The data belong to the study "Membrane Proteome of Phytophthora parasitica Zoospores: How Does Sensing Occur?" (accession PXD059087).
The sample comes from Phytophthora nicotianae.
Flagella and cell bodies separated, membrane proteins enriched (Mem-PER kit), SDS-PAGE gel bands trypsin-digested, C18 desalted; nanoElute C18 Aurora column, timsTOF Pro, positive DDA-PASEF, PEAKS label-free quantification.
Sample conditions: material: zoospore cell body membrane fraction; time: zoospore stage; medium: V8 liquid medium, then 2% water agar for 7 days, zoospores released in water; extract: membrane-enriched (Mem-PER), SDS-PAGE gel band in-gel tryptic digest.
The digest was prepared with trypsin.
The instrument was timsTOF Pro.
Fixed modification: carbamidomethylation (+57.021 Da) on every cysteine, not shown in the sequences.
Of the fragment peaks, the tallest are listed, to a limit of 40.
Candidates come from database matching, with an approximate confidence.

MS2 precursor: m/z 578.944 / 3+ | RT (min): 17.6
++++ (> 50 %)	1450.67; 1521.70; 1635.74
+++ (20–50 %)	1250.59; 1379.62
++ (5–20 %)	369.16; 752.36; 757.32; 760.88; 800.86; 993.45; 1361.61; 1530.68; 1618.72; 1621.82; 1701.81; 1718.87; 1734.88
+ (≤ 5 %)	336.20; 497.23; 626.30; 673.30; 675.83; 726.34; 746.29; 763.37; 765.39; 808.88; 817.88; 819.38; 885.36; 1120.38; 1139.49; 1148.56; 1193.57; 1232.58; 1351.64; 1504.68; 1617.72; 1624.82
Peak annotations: 757.32: y6, 993.45: y8, 497.23: y8++, 1193.57: y10, 1250.59: y11, 760.88: y14++, 817.88: y15++, 1232.58: y11-H2O, 1361.61: y12-NH3, 752.36: y14-NH3++, 1617.72: y15-NH3, 808.88: y15-H2O++, 1618.72: y15-NH3 isotope
Likeliest peptide: VNAAQGTVHVCFSDTK with an M+1 precursor (confidence 0.65) / VN[+0.9840]AAQGTVHVCFSDTK (confidence 0.20)